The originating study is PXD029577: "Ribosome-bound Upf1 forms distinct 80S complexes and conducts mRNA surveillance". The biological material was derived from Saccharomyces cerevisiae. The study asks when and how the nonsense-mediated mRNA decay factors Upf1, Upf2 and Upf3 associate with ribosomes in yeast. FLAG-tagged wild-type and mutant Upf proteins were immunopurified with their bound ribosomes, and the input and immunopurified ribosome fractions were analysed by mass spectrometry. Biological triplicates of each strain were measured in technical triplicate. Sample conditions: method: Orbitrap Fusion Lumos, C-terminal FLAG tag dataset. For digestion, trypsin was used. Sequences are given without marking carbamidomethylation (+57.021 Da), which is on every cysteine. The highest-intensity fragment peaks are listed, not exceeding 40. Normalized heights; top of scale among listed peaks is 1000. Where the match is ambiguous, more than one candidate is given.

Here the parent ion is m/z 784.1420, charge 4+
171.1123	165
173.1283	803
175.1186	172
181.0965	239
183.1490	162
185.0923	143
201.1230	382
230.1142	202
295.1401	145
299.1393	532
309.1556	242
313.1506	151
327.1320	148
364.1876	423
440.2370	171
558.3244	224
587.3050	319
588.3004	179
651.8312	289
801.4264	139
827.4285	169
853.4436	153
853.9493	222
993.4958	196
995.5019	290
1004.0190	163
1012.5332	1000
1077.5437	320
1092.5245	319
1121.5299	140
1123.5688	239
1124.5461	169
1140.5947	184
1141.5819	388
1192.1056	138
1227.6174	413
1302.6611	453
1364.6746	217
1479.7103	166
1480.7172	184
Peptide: SIYYQPTQFNSVLIDHSQPNTIFHQR
Match probability: 90%
Modified residues: none | Elemental formula: C142H209N39O42 | Precursor error: -0.9 ppm | Matched intensity: 62% | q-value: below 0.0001 | Protein match: PAB1-binding protein 2 (PBP2, P38151) | Organism: Saccharomyces cerevisiae
Peak assignments: a2 = 173.13, y1 = 175.12, b2 = 201.12, TQ internal = 230.11, SQP-H2O internal = 295.14, YY-CO internal = 299.14, SQP internal = 313.15, YY internal = 327.13, b3 = 364.19, y3 = 440.24, y4 = 587.31, y6 = 801.43, y14^2+ = 853.44, y14^2+ M+1 = 853.95, y8-NH3 = 995.50, y8 = 1012.53, y9-NH3 = 1123.57, y9 = 1140.59, y10 = 1227.62, y11 = 1364.67, y12 = 1479.71, y12 M+1 = 1480.72